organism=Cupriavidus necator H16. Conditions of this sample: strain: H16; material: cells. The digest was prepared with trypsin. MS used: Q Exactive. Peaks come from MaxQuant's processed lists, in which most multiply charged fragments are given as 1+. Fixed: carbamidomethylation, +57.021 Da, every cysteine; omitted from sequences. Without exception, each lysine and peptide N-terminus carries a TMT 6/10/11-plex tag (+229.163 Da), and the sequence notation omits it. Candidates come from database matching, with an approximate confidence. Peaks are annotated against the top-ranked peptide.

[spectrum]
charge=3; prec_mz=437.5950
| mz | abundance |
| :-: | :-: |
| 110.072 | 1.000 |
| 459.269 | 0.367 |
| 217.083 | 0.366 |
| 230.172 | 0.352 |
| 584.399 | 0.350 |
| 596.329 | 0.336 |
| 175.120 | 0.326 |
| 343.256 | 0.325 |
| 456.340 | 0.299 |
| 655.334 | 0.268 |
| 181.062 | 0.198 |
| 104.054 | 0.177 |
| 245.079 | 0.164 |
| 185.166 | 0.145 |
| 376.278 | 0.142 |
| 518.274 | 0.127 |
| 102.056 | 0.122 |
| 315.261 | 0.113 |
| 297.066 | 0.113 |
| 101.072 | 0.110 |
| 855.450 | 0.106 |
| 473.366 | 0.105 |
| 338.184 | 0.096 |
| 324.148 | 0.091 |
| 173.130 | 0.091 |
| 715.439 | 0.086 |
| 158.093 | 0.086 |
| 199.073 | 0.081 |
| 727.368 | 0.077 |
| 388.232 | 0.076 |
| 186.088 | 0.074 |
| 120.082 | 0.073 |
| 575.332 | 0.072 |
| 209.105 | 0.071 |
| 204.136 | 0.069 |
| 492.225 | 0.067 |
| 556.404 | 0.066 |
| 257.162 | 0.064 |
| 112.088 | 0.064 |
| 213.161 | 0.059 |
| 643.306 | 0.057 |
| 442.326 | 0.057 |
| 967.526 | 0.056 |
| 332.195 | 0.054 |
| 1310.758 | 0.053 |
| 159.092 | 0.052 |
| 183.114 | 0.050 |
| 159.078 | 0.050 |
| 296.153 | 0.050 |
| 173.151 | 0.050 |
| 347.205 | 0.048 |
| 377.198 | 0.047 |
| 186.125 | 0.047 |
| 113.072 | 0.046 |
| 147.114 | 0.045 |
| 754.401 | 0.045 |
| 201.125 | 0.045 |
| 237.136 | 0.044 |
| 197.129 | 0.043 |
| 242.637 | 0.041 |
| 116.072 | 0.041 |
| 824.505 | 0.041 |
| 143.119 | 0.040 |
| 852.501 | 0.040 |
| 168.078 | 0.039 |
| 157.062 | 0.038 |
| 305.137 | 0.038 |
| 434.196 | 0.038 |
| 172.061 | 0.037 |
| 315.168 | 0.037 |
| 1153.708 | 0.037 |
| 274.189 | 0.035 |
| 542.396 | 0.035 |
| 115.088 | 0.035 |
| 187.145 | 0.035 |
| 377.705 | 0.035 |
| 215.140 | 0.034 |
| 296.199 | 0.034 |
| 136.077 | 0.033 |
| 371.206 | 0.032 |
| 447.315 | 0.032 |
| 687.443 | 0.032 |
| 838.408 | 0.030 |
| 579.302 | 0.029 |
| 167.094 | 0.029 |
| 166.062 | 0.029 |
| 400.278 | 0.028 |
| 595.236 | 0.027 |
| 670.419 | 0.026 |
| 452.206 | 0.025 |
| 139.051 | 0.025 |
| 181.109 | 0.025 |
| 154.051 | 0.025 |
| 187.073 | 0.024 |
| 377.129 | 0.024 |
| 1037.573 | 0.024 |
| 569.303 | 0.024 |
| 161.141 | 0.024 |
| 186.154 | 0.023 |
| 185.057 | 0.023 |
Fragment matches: 175.120 (y1); 274.189 (y2); 388.232 (y3); 459.269 (y4); 596.329 (y5); 727.368 (y6); 343.256 (b1); 456.340 (b2); 584.399 (b3); 715.439 (b4); 852.501 (b5); 1037.573 (b7); 158.093 (y1-NH3); 257.162 (y2-NH3); 371.206 (y3-NH3); 579.302 (y5-NH3); 838.408 (y7-NH3); 315.261 (a1); 556.404 (a3); 687.443 (a4); 824.505 (a5); 1310.758 (precursor); 181.109 (internal HA-CO); 186.088 (internal AN); 209.105 (internal HA); 101.072 (imm(Q)); 104.054 (imm(M)); 110.072 (imm(H)); 112.088 (imm(R-NH3)); 230.172 (cleaved tag)
Suggested sequence: ILQMHANVR (90%)
Mods: only the fixed ones
Cleavages seen: 8 of 8
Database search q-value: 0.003
Measured neutral mass: 1309.763 Da